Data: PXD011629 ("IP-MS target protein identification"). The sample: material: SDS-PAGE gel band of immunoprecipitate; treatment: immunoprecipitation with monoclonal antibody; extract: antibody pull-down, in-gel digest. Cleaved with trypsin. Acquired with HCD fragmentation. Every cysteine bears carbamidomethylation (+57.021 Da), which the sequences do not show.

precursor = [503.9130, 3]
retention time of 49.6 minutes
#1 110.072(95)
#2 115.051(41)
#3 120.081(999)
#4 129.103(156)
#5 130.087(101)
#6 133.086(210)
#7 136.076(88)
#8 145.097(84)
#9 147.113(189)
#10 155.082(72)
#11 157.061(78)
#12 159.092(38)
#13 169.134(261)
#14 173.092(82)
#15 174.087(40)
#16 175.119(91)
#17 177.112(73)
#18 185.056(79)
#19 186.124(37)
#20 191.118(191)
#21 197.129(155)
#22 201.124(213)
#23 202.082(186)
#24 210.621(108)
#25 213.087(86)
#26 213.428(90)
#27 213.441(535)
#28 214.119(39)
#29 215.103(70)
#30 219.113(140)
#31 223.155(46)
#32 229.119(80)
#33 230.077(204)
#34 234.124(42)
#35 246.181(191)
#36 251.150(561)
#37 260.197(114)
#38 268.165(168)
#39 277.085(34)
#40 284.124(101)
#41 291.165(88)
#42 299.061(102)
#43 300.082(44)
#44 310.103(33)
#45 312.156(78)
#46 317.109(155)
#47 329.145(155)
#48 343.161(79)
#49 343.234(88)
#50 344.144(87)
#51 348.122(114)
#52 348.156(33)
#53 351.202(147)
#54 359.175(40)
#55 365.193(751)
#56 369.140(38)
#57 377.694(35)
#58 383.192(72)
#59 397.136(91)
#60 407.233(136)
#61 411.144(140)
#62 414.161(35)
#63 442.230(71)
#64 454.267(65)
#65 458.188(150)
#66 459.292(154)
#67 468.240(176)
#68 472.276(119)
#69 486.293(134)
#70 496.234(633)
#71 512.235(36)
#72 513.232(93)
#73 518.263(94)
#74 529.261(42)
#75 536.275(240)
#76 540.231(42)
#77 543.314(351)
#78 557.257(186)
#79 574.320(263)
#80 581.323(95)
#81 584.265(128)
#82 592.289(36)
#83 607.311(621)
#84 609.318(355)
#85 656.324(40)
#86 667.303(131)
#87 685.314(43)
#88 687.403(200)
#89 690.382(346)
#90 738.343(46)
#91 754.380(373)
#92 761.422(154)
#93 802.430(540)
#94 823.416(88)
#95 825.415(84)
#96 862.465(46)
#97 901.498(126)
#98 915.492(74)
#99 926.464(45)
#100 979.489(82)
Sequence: SNDPVATAFAEM[+15.9949]LK (high)
Mods: oxidation on M12; Chemical formula: C65H104N16O23S; Theoretical neutral mass: 1508.7181 Da; Error: -0.6 ppm; Bond coverage: 12 of 13; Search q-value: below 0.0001; Stretches of unproven order: S1-N2
Peaks accounted for: 120.081 = imm F, 607.311 = y_5+, 754.380 = y_6+, 543.314 = y_5-CH4SO+, 690.382 = y_6-CH4SO+, 536.275 = y_4+, 147.113 = y_1+, 202.082 = b_2+, 268.165 = int PVA, 129.103 = y_1-H2O+, 317.109 = b_3+, 761.422 = y_7-CH4SO+, 407.233 = y_3+, 667.303 = b_7-H2O+, 584.265 = b_6+, 472.276 = y_4-CH4SO+, 260.197 = y_2+, 348.122 = int AEM[+15.9949], 130.087 = y_1-NH3+, 518.263 = y_4-H2O+, 513.232 = b_5+, 397.136 = b_4-NH3+, 343.234 = y_3-CH4SO+, 825.415 = y_7+, 979.489 = y_9-H2O+, 185.056 = b_2-NH3+, 312.156 = int DPV, 383.192 = int DPVA, 738.343 = b_8-H2O+, 862.465 = y_8-CH4SO+, 926.464 = y_8+, 300.082 = b_3-NH3+, 685.314 = b_7+, 174.087 = a_2+, 414.161 = b_4+, 377.694 = y_6++, 348.156 = int FAE
Likely interfering peptide: LHNMIVDLDNVVK (3+, m/z 503.94): 246.181 = y_2+, 251.150 = b_2+, 365.193 = b_3+, 459.292 = y_4+, 496.234 = b_4+, 574.320 = y_5+, 609.318 = b_5+, 687.403 = y_6+, 802.430 = y_7+, 823.416 = b_7+, 901.498 = y_8+